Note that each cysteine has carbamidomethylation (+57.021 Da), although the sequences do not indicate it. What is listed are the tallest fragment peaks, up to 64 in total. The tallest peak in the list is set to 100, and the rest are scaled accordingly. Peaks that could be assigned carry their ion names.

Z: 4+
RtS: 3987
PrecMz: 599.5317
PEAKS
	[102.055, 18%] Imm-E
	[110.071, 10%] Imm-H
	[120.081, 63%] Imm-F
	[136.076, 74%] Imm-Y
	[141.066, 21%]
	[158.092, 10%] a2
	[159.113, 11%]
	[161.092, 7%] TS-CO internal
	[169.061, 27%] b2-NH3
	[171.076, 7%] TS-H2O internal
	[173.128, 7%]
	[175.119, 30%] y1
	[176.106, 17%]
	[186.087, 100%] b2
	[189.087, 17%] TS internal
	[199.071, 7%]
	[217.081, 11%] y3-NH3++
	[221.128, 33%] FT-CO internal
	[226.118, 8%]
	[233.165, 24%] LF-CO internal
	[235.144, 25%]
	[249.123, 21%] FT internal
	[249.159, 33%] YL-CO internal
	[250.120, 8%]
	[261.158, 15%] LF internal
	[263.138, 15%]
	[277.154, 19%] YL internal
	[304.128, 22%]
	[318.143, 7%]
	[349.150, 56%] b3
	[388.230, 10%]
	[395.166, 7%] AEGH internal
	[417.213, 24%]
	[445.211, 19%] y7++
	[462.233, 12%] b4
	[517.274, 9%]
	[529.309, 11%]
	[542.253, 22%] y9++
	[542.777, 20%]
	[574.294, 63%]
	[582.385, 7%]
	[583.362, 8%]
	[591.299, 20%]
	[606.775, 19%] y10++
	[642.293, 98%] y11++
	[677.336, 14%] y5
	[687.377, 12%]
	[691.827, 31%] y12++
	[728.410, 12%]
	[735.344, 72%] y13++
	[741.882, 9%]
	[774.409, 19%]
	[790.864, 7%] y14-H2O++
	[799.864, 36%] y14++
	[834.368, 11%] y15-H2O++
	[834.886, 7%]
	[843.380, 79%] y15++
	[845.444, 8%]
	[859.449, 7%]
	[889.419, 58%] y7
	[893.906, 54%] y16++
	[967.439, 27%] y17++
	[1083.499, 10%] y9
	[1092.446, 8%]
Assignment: ANYLFTSESVAEGHPDKVCDR
Match confidence: firm, 99%
Formula: C102H155N29O36S; Calculated mass: 2394.0910 Da; Precursor mass error: +2.8 ppm; Measured neutral mass: 2394.098 Da; Residues the ladder does not order: A1-N2, G13-H14, P15-D16, K17-D20

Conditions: FASP (pure cultures, matrix 1) or S-Trap (matrices 2, 3) lysis and tryptic digestion, C18 desalting; peptides mixed at defined ratios; 1 µg on 75 cm C18 nanoLC, 140 min gradient, Orbitrap Exploris 480 DDA top15. The protein sample was treated with trypsin for digestion. Setup: Orbitrap Exploris 480, HCD.